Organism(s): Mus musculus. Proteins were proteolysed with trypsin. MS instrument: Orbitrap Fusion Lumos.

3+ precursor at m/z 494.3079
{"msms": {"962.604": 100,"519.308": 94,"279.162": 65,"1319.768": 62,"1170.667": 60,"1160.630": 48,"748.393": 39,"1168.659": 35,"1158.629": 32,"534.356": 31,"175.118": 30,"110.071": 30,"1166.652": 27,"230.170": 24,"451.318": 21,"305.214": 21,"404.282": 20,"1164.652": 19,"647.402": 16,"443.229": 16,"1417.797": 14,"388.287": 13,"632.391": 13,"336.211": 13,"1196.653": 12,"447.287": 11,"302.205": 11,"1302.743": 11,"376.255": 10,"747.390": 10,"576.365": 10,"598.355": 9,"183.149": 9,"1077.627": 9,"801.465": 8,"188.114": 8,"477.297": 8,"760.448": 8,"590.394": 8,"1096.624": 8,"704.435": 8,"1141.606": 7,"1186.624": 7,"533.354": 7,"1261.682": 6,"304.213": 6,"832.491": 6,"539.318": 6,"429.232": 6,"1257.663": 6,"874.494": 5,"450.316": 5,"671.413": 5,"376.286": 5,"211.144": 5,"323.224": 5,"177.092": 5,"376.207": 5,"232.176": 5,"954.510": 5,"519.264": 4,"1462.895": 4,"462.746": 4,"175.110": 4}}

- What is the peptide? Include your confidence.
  {"[TMTpro]-VDIQNK[TMTpro]R": 0.99}

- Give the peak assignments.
  175.12 y1; 304.21 y2 2+; 962.60 y5; 1077.63 y6; 539.32 y6 2+; 404.28 b1; 519.31 b2; 632.39 b3; 760.45 b4; 874.49 b5; 590.39 y2-NH3; 704.44 y3-NH3; 832.49 y4-NH3; 376.29 a1; 305.21 whole tag

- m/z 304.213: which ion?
  That's y2 2+ at m/z 304.213, in other words the last 2 residues (KR), charge 2+.

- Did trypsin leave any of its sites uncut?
  Missed cleavage count: 1; located after K6.

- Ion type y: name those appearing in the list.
  y1, y2, y5 and y6.

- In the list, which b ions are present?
  b1, b2, b3, b4 and b5.